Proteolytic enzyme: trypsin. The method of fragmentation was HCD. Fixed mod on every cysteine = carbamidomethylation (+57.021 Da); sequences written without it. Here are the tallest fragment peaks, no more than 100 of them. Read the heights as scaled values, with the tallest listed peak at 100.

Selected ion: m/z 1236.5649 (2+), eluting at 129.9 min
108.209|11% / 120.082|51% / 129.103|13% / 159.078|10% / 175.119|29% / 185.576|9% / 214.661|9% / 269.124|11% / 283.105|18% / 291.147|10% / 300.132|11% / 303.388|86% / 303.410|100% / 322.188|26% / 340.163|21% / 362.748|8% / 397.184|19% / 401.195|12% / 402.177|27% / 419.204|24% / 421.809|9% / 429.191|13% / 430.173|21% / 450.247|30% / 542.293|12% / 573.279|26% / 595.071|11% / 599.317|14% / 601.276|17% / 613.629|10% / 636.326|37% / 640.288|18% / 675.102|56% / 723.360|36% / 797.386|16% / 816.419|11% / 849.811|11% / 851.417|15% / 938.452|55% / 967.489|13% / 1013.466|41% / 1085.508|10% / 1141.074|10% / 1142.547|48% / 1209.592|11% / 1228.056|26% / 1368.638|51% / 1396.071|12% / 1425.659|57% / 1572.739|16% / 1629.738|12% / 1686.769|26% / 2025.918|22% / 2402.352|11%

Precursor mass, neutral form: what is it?
2471.115 Da; that is (m/z − 1.00728) times 2.

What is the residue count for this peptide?
25 amino acid residues.

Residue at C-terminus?
R, arginine.

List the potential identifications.
QGGGFPGGGAGGFGPEGFSQSWQFR
ID confidence: 99%

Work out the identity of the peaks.
120.08 [imm(F)], 175.12 [y1], 269.12 [internal-PGGG], 283.11 [b4-NH3], 300.13 [b4], 322.19 [y2], 340.16 [internal-PGGGA], 397.18 [internal-PGGGAG], 402.18 [internal-QSW], 429.19 [b5-H2O], 430.17 [b5-NH3], 450.25 [y3], 573.28 [a7], 601.28 [b7], 636.33 [y4], 640.29 [b8-H2O], 723.36 [y5], 851.42 [y6], 938.45 [y7], 1013.47 [y20 2+], 1142.55 [y9], 1228.06 [prec-NH3 2+], 1368.64 [y11], 1425.66 [y12], 1572.74 [y13], 1629.74 [y14], 1686.77 [y15], 2025.92 [y20]

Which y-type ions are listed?
y1, y2, y3, y4, y5, y6, y7, y9, y11, y12, y13, y14, y15 and y20.

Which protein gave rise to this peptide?
DnaJ homolog l(2)tid, mitochondrial (l(2)tid, Q27237), residues 139 to 163; it is shared, with other genes numbering 3.

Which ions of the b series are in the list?
b4 and b7.

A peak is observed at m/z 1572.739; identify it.
The peak at m/z 1572.739 is assigned to y13, which represents the last 13 residues (FGPEGFSQSWQFR), charge 1+.